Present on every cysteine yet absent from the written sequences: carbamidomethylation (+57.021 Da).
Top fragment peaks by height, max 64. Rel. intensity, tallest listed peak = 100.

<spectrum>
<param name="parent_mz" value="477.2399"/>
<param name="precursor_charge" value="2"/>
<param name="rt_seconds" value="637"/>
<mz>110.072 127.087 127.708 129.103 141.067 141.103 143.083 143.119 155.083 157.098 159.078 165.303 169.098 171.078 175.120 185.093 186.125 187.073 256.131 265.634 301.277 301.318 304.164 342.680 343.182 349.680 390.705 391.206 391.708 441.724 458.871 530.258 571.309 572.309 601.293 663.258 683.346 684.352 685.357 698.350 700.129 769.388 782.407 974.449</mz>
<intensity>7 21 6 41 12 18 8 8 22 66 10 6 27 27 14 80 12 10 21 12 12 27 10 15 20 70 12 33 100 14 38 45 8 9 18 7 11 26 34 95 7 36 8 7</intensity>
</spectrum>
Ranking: {"AP[Oxidation]APAPEER": 0.90}
PTMs: oxidation on P2
Intensity explained: 48%
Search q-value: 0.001
From protein: Adipocyte enhancer-binding protein 1 (AEBP1, Q8IUX7)
Protein positions: 278-286
Marked peaks:
698.350: y6
185.093: b2
349.680: y6++
157.098: a2
530.258: y4
769.388: y7
169.098: AP internal
256.131: b3
601.293: y5
141.103: AP-CO internal
441.724: y8++
175.120: y1
265.634: y4++
304.164: y2

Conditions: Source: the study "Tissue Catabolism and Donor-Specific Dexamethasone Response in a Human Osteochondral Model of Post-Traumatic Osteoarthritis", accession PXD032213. Material from Homo sapiens was analysed. The sample: material: explant culture medium; clinical group: normal (Collins grade 0-1); treatment: no treatment; time: pooled medium days 3-21; medium: low-glucose phenol red-free DMEM. Enzyme used for proteolysis: trypsin. How were the spectra acquired? On Q Exactive HF-X, using HCD.